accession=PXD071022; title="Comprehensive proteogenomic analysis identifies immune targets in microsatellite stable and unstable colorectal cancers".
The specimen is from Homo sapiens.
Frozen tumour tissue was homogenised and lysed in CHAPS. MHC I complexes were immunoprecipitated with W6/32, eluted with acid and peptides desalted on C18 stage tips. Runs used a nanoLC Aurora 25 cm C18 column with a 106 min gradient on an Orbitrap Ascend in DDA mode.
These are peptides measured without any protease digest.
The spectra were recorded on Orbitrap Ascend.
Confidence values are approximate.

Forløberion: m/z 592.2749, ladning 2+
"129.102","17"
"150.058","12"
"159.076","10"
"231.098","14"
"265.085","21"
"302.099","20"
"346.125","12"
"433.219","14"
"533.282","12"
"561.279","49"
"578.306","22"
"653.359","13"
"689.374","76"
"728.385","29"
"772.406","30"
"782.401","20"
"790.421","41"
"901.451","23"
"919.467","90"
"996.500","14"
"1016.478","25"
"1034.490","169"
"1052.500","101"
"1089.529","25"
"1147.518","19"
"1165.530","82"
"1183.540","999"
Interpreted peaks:
precursor+: 1183.540
b8+: 1034.490
b7+: 919.467
b5+: 689.374
b4+: 561.279
b6+: 790.421
b6-H2O+: 772.406
b8-H2O+: 1016.478
b7-H2O+: 901.451
y2+: 265.085
b3+: 433.219
internal-TED: 346.125
a4+: 533.282
y1+: 150.058
Assignment: REFQKTEDM (prob. 99%)
Modifications: none; Chemical formula: C49H78N14O18S; Bond coverage: 6 of 8; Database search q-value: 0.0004; Protein: DISP complex protein LRCH3 (LRCH3, Q96II8); Precursor neutral mass: 1182.535 Da